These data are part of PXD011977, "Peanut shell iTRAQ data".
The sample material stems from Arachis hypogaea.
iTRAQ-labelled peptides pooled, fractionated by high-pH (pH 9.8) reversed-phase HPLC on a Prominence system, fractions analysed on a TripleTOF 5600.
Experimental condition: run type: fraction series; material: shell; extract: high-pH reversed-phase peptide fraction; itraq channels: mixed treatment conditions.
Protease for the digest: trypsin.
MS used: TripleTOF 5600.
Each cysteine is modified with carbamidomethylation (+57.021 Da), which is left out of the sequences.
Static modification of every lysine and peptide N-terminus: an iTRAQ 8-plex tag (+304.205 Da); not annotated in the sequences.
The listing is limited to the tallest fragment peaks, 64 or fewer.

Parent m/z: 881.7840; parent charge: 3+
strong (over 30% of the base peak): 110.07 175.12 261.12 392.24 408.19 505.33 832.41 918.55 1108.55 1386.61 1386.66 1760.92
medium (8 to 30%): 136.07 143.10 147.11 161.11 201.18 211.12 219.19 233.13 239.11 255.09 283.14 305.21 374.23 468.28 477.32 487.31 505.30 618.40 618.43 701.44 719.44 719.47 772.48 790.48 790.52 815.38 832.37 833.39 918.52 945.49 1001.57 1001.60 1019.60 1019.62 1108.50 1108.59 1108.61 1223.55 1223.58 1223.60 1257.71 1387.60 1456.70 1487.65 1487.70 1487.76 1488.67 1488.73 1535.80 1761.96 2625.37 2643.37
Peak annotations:
110.07,H immonium
136.07,Y immonium
175.12,y1+
233.13,internal PY-CO
261.12,internal PY
392.24,b1+
408.19,y3-NH3+
477.32,a2+
505.33,b2+
701.44,b4-H2O+
719.47,b4+
772.48,b5-H2O+
790.48,b5+
815.38,y6-NH3+
832.41,y6+
918.55,b6+
945.49,y7+
1001.60,b7-H2O+
1019.60,b7+
1108.55,y8+
1223.58,y9+
1257.71,b9+
1386.66,y10+
1487.70,y11+
1535.80,b11+
Putative IDs:
1. SLLTAQTHTYDYLPYFYSR	0.99
Theoretical neutral mass: 2642.3324 Da
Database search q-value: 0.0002
Measured neutral mass: 2642.330 Da
Stretches of unproven order: L3-T4, P14-S18